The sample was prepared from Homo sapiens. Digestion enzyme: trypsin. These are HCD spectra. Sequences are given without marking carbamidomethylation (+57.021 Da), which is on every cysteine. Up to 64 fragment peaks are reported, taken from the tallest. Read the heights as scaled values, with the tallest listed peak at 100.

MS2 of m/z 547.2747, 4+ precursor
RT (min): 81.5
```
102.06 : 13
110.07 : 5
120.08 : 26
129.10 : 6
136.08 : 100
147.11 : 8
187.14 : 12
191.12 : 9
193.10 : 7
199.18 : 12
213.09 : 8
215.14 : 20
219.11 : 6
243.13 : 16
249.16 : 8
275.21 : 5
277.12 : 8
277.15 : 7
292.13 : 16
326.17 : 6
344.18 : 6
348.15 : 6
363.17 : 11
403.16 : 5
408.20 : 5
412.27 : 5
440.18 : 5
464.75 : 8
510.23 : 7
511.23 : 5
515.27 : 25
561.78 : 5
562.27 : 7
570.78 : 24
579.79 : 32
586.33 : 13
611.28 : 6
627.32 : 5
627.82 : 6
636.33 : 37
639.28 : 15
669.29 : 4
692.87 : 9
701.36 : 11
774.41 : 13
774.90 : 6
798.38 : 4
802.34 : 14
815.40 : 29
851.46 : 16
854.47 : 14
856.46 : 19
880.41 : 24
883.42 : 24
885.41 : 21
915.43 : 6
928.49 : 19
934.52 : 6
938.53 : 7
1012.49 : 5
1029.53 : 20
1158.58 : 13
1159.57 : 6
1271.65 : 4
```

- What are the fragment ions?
  imm(E) = 102.06, imm(H) = 110.07, imm(F) = 120.08, y1-18 = 129.10, imm(Y) = 136.08, y1 = 147.11, int(TL-28) = 187.14, int(AF-28) = 191.12, int(TL) = 215.14, int(AF) = 219.11, int(IE) = 243.13, y2 = 275.21, b3 = 292.13, int(IET-18) = 326.17, int(IET) = 344.18, int(AFE) = 348.15, b4 = 363.17, y7^2 = 408.20, y3 = 412.27, int(FEY) = 440.18, y8^2 = 464.75, b5 = 510.23, y9^2 = 515.27, y10-18^2 = 570.78, y10^2 = 579.79, y5 = 586.33, a6 = 611.28, y11-18^2 = 627.32, y11-17^2 = 627.82, y11^2 = 636.33, b6 = 639.28, y12^2 = 692.87, y6 = 701.36, y13^2 = 774.41, y7-17 = 798.38, b7 = 802.34, y7 = 815.40, b8 = 915.43, y8 = 928.49, y9-17 = 1012.49, y9 = 1029.53, y10 = 1158.58, y11 = 1271.65

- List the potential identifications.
  AGYAFEYLIETLNDSSHKK
Confidence: near certain, 99%